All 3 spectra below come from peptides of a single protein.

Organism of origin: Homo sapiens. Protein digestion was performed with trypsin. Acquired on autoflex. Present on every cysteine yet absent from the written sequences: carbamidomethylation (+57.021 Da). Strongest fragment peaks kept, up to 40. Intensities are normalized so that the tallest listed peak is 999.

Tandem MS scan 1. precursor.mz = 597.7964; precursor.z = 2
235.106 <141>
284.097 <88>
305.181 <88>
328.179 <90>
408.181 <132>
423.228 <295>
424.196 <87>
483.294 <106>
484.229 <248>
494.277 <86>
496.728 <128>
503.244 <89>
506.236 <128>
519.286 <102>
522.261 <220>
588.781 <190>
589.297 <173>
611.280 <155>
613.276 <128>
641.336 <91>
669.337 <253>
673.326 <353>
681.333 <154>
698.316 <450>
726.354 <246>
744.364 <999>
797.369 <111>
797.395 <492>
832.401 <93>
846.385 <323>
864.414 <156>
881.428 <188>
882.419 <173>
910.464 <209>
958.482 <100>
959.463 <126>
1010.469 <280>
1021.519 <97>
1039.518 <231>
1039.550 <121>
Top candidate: ALEHAFQLEH
P(correct): 99%
Could also be: none close
Peaks accounted for:
673.326,y5
744.364,y6 +A
881.428,y7 +H
1010.469,y8 +E
522.261,b5
669.337,b6 +F
797.395,b7 +Q
910.464,b8 +L
1039.518,b9 +E
726.354,y6-H2O
864.414,y7-NH3
496.728,y8-H2O++
1021.519,b9-H2O
641.336,a6
589.297,prec-NH3++
484.229,int(HAFQ)

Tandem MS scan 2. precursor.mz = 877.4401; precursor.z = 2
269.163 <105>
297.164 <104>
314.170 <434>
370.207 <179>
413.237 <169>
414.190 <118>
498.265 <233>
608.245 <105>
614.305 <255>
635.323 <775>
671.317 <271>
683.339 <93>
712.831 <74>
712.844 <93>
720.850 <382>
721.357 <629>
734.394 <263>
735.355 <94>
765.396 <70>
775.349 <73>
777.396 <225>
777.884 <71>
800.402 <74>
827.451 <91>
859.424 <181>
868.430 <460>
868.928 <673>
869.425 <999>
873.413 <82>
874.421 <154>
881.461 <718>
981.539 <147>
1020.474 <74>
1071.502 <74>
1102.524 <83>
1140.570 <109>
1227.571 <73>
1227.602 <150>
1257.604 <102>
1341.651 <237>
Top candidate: EAIVNSCVFVHQTLH
P(correct): 99%
Could also be: none close
Peaks accounted for:
269.163,y2 +LH
370.207,y3 +T
498.265,y4 +Q
635.323,y5 +H
734.394,y6 +V
881.461,y7 +F
1140.570,y9 +CV
1227.602,y10 +S
1341.651,y11 +N
671.317,y11++
720.850,y12++ +V
777.396,y13++ +I
314.170,b3 +EAI
413.237,b4 +V
614.305,b6 +NS
873.413,b8 +CV
1020.474,b9 +F
1102.524,b10-NH3
868.430,prec-H2O++
868.928,prec-NH3++
721.357,y12++ isotope
869.425,prec-NH3++ isotope

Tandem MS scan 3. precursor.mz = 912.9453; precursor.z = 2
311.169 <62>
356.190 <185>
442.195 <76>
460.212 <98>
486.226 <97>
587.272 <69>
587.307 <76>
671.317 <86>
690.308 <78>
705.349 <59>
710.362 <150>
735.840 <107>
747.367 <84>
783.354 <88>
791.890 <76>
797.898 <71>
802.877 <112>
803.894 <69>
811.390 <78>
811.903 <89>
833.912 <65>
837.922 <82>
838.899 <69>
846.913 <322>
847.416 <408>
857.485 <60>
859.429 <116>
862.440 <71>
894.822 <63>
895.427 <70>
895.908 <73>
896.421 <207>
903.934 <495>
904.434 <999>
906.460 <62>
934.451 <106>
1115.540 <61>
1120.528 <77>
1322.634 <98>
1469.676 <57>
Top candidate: QNLFTTWSHHLQQAN
P(correct): 99%
Could also be: none close
Peaks accounted for:
460.212,y4
710.362,y6 +HL
847.416,y7 +H
934.451,y8 +S
1120.528,y9 +W
1322.634,y11 +TT
1469.676,y12 +F
791.890,y13++ +L
356.190,b3 +QNL
705.349,b6 +FTT
1115.540,b9 +WSH
747.367,b12++ +HLQ
811.390,b13++ +Q
846.913,b14++ +A
486.226,b4-NH3
587.272,b5-NH3
802.877,b13-NH3++
837.922,b14-H2O++
903.934,prec-H2O++
904.434,prec-NH3++

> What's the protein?
Cytoplasmic dynein 1 heavy chain 1 (DYNC1H1, Q14204).